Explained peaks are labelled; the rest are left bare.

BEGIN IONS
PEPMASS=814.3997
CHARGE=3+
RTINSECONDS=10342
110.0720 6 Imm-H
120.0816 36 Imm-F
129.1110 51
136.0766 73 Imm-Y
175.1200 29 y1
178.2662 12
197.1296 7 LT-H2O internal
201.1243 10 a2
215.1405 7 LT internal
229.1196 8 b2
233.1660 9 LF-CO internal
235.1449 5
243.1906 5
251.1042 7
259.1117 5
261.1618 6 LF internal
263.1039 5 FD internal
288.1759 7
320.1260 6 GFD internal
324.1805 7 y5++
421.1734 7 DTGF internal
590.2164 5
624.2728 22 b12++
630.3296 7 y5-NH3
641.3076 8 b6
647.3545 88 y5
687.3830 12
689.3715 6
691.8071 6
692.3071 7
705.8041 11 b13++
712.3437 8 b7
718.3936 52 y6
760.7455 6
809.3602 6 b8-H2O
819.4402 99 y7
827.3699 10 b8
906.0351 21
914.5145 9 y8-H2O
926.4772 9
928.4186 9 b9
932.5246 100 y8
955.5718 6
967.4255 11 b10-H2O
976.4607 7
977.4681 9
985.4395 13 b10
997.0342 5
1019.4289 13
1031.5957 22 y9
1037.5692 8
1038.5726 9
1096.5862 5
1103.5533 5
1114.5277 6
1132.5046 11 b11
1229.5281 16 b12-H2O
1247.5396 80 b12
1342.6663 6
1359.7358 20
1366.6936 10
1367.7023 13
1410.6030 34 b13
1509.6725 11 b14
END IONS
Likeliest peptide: EVFGHAADTGFDYVLTAPLFDR (confidence 0.99)
Mods: none
Calculated mass: 2440.1699 Da
Explained intensity: 75%
Bond coverage: 14 of 21
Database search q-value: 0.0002
Taxon: Rhizobium etli
Observed mass: 2440.177 Da
Order not shown by the fragments: E1-V2, F3-A6, P18-D21

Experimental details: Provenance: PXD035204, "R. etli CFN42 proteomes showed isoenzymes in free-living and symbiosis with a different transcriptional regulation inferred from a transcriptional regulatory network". This one is from Rhizobium etli CFN 42. Cells lysed in urea/CHAPS, reduced, alkylated with IAA, ethanol-precipitated, lysines chemically acetylated, trypsin-digested, SDC removed; nano-LC-MS/MS on Orbitrap, MaxQuant label-free identification. Sample conditions: strain: CFN42; material: bacteroids from root nodules; setting: symbiosis with Phaseolus vulgaris; time: 18 days post-inoculation. Protease: trypsin. The spectra come from LTQ, and fragmentation was by HCD.